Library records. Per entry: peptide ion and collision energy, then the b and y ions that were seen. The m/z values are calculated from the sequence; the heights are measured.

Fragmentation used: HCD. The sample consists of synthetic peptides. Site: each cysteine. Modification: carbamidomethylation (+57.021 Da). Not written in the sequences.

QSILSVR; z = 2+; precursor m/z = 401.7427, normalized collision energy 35
[175.119, 45] [y1],
[216.098, 5] [b2],
[237.655, 1] [y4^2],
[274.187, 13] [y2],
[329.182, 2] [b3],
[361.219, 99] [y3],
[474.303, 100] [y4],
[587.388, 42] [y5],
[674.420, 20] [y6]

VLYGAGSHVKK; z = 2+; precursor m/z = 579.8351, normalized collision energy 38
[147.113, 12] [y1],
[213.160, 50] [b2],
[275.208, 14] [y2],
[363.716, 5] [y7^2],
[374.276, 7] [y3],
[392.227, 10] [y8^2],
[433.245, 1] [b4],
[473.759, 21] [y9^2],
[511.335, 10] [y4],
[530.301, 3] [y10^2],
[598.367, 6] [y5],
[655.389, 25] [y6],
[726.426, 20] [y7],
[783.447, 94] [y8],
[785.394, 5] [b8],
[946.510, 100] [y9],
[1059.595, 11] [y10]

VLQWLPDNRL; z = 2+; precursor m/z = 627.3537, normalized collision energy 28
[213.160, 12] [b2],
[307.666, 5] [y5^2],
[341.218, 23] [b3],
[364.208, 1] [y6^2],
[402.246, 17] [y3],
[517.273, 2] [y4],
[521.277, 3] [y8^2],
[527.298, 11] [b4],
[614.326, 100] [y5],
[640.382, 6] [b5],
[727.410, 31] [y6],
[913.489, 50] [y7],
[1041.548, 16] [y8],
[1154.632, 1] [y9]

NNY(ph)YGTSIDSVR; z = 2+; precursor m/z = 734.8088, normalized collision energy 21
[175.119, 20] [y1],
[229.093, 41] [b2],
[274.187, 4] [y2],
[361.219, 15] [y3],
[472.123, 81] [b3],
[476.246, 36] [y4],
[589.330, 17] [y5],
[620.766, 5] [y10^2],
[635.186, 39] [b4],
[676.362, 45] [y6],
[677.787, 40] [y11^2],
[692.208, 8] [b5],
[777.410, 23] [y7],
[793.255, 11] [b6],
[834.432, 93] [y8],
[993.371, 8] [b8],
[997.495, 100] [y9],
[1108.398, 4] [b9],
[1240.525, 46] [y10],
[1294.499, 3] [b11]

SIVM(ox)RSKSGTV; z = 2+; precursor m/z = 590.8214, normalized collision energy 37
[118.086, 8] [y1],
[201.123, 100] [b2],
[219.134, 24] [y2],
[276.155, 2] [y3],
[300.192, 12] [b3],
[363.187, 2] [y4],
[367.711, 1] [y7^2],
[409.731, 3] [b7^2],
[441.229, 7] [y8^2],
[453.247, 7] [b8^2],
[481.758, 9] [b9^2],
[490.763, 17] [y9^2],
[491.282, 16] [y5],
[532.282, 6] [b10^2],
[547.305, 4] [y10^2],
[578.314, 7] [y6],
[603.328, 4] [b5],
[690.360, 3] [b6],
[734.416, 9] [y7],
[818.455, 25] [b7],
[881.451, 15] [y8],
[905.487, 3] [b8],
[962.509, 8] [b9],
[980.519, 18] [y9]

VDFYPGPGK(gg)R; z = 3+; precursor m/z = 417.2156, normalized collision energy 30
[175.119, 8] [y1],
[215.103, 17] [b2],
[286.169, 38] [y4^2],
[314.680, 5] [y5^2],
[362.171, 22] [b3],
[363.206, 100] [y6^2],
[417.257, 29] [y2],
[444.738, 12] [y7^2],
[474.278, 21] [y3],
[525.234, 6] [b4],
[571.331, 52] [y4],
[628.353, 47] [y5],
[725.405, 90] [y6],
[888.469, 3] [y7]

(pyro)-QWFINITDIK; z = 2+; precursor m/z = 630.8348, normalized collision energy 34
[147.113, 24] [y1],
[260.197, 45] [y2],
[298.119, 21] [b2],
[445.187, 52] [b3],
[476.271, 45] [y4],
[558.271, 9] [b4],
[589.356, 26] [y5],
[703.398, 100] [y6],
[785.398, 5] [b6],
[816.483, 38] [y7],
[963.551, 10] [y8]

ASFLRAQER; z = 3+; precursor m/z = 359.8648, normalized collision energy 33
[159.076, 11] [b2],
[175.119, 44] [y1],
[304.162, 4] [y2],
[330.183, 10] [y5^2],
[386.725, 50] [y6^2],
[432.220, 4] [y3],
[460.259, 85] [y7^2],
[503.257, 24] [y4],
[503.775, 100] [y8^2]

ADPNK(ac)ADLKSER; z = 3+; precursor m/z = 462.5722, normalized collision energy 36
[175.119, 36] [y1],
[187.071, 29] [b2],
[260.148, 13] [y4^2],
[304.162, 8] [y2],
[316.690, 43] [y5^2],
[374.203, 5] [y6^2],
[391.194, 100] [y3],
[409.722, 6] [y7^2],
[494.775, 27] [y8^2],
[519.289, 51] [y4],
[551.796, 26] [y9^2],
[568.273, 34] [b5],
[600.323, 27] [y10^2],
[632.373, 38] [y5],
[747.400, 39] [y6],
[818.437, 65] [y7],
[988.542, 22] [y8],
[1102.585, 20] [y9]

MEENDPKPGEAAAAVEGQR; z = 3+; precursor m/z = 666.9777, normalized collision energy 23
[175.119, 2] [y1],
[261.090, 26] [b2],
[294.659, 5] [y5^2],
[360.199, 21] [y3],
[365.696, 4] [y7^2],
[401.214, 3] [y8^2],
[489.242, 35] [y4],
[504.176, 5] [b4],
[564.237, 5] [b10^2],
[578.291, 12] [y12^2],
[588.310, 38] [y5],
[599.756, 16] [b11^2],
[619.203, 32] [b5],
[635.274, 23] [b12^2],
[659.347, 52] [y6],
[670.793, 35] [b13^2],
[690.865, 100] [y14^2],
[706.312, 28] [b14^2],
[730.384, 37] [y7],
[748.379, 9] [y15^2],
[755.846, 15] [b15^2],
[801.421, 14] [y8],
[805.400, 29] [y16^2],
[820.367, 13] [b16^2],
[869.921, 60] [y17^2],
[934.443, 18] [y18^2],
[1127.467, 4] [b10],
[1155.575, 7] [y12],
[1198.505, 6] [b11]

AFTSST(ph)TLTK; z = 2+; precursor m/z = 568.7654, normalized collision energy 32
[147.113, 27] [y1],
[219.113, 79] [b2],
[248.160, 30] [y2],
[320.160, 18] [b3],
[361.245, 12] [y3],
[459.713, 6] [y8^2],
[462.292, 29] [y4],
[643.306, 3] [y5],
[730.338, 17] [y6],
[817.370, 60] [y7],
[918.418, 100] [y8]

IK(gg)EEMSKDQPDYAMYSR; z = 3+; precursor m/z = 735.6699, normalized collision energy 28
[175.119, 8] [y1],
[243.140, 12] [b3^2],
[262.151, 9] [y2],
[356.229, 18] [b2],
[425.214, 14] [y3],
[485.272, 17] [b3],
[501.721, 27] [y8^2],
[538.258, 14] [b8^2],
[556.255, 21] [y4],
[602.287, 19] [b9^2],
[614.314, 5] [b4],
[627.292, 29] [y5],
[687.311, 6] [y11^2],
[708.327, 11] [b11^2],
[730.827, 13] [y12^2],
[745.355, 9] [b5],
[790.355, 39] [y6],
[796.348, 16] [y13^2],
[832.387, 8] [b6],
[860.869, 17] [y14^2],
[905.382, 21] [y7],
[925.390, 70] [y15^2],
[960.482, 4] [b7],
[1002.435, 100] [y8],
[1046.459, 17] [y16^2],
[1075.509, 6] [b8],
[1130.494, 15] [y9],
[1203.567, 13] [b9],
[1245.521, 24] [y10]

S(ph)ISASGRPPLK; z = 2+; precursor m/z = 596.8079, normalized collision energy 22
[147.113, 16] [y1],
[281.090, 16] [b2],
[357.250, 4] [y3],
[368.122, 16] [b3],
[413.251, 5] [y8^2],
[439.159, 7] [b4],
[454.302, 36] [y4],
[456.767, 100] [y9^2],
[513.309, 42] [y10^2],
[526.191, 5] [b5],
[667.425, 24] [y6],
[739.313, 31] [b7],
[754.457, 46] [y7],
[825.494, 32] [y8],
[912.526, 45] [y9],
[1046.503, 13] [b10]

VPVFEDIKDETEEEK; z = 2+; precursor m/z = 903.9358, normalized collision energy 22
[147.113, 6] [y1],
[197.128, 7] [b2],
[276.155, 29] [y2],
[296.197, 7] [b3],
[405.198, 22] [y3],
[572.308, 9] [b5],
[687.335, 27] [b6],
[756.341, 43] [y12^2],
[764.331, 11] [y6],
[800.419, 17] [b7],
[805.875, 11] [y13^2],
[830.883, 11] [b14^2],
[854.402, 100] [y14^2],
[879.358, 32] [y7],
[928.514, 20] [b8],
[1007.453, 19] [y8],
[1120.537, 23] [y9],
[1235.564, 21] [y10],
[1364.606, 9] [y11]